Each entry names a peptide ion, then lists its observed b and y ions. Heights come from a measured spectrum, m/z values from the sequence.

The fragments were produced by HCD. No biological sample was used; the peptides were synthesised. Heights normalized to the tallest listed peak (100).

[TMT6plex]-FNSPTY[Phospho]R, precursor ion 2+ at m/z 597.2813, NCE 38
175.119 100 y1
377.239 45 b1
418.149 10 y2
491.282 44 b2
519.196 2 y3
578.314 64 b3
616.249 30 y4
675.366 2 b4
703.281 22 y5
776.414 28 b5
817.324 24 y6

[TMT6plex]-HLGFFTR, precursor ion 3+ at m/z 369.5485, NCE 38
175.119 26 y1
184.118 17 b1++
240.660 3 b2++
269.171 6 b3++
276.167 17 y2
367.229 100 b1
423.235 28 y3
480.313 5 b2
537.335 10 b3
570.303 10 y4
627.325 23 y5
740.409 1 y6

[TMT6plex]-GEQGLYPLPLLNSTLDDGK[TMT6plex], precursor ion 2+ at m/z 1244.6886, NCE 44
287.192 15 b1
376.276 10 y1
416.234 38 b2
433.297 60 y2
544.293 39 b3
548.324 21 y3
601.314 100 b4
663.351 9 y4
714.398 66 b5
776.435 5 y5
877.462 44 b6
964.515 5 y7
974.514 6 b7
1078.558 4 y8
1087.599 6 b8
1191.642 2 y9
1401.779 4 y11

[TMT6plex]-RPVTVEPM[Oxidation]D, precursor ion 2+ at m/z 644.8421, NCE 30
281.080 16 y2
342.224 3 b4++
378.133 100 y3
386.271 12 b1
391.758 7 b5++
456.279 69 b6++
504.806 38 b7++
507.176 3 y4
578.323 51 b8++
582.393 2 b3
683.440 2 b4
782.509 10 b5
903.413 2 y8
911.551 87 b6

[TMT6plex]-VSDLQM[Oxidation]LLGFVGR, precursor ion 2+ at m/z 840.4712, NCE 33
175.119 24 y1
232.140 9 y2
329.239 60 b1
331.209 8 y3
416.271 14 b2
531.298 100 b3
535.299 16 y5
644.382 11 b4
648.383 11 y6
761.467 9 y7
772.440 23 b5
919.476 10 b6
1149.645 25 y10
1351.704 14 y12

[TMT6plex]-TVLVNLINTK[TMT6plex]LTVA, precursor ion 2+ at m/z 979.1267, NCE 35
331.218 60 b1
430.286 81 b2
543.370 100 b3
642.439 52 b4
756.482 52 b5
760.513 14 y5
778.003 46 b10++
834.545 33 b11++
861.561 13 y6
869.566 40 b6
885.069 38 b12++
934.603 15 b13++
975.604 25 y7
982.650 22 b7
1088.688 13 y8
1096.693 10 b8
1197.740 7 b9
1201.772 9 y9
1315.815 11 y10
1414.883 5 y11
1527.967 6 y12

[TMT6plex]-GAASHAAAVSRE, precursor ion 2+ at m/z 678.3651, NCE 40
287.192 17 b1
304.162 9 y2
358.229 21 b2
362.701 86 b6++
398.219 100 b7++
429.266 25 b3
433.738 73 b8++
483.272 10 b9++
516.298 31 b4
561.299 11 y5
604.839 12 b11++
632.336 15 y6
653.357 26 b5
703.373 14 y7
724.394 14 b6
795.431 12 b7
840.432 13 y8
866.468 15 b8
1069.538 20 y11

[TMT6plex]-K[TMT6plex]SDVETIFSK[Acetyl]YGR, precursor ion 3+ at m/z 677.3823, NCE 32
175.119 6 y1
232.140 2 y2
294.218 3 b1++
337.734 2 b2++
395.247 100 b3++
400.208 3 y6++
444.781 10 b4++
509.303 28 b5++
559.827 35 b6++
565.309 4 y4
616.369 18 b7++
652.341 14 y5
689.903 13 b8++
733.419 8 b9++
789.487 3 b3
799.410 22 y6
818.472 3 b10++
912.494 6 y7
928.514 4 b12++
1013.541 8 y8
1118.646 3 b6
1142.584 5 y9
1241.652 14 y10

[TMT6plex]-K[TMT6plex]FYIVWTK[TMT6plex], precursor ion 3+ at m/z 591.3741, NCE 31
294.218 8 b1++
332.205 4 y3++
367.752 15 b2++
376.276 24 y1
449.284 62 b3++
477.323 41 y2
505.826 86 b4++
555.360 100 b5++
587.428 3 b1
648.399 22 b6++
663.403 69 y3
698.923 10 b7++
734.497 2 b2
762.471 42 y4
875.555 17 y5
1010.644 8 b4
1038.619 5 y6
1109.712 9 b5
1185.687 5 y7
1295.792 2 b6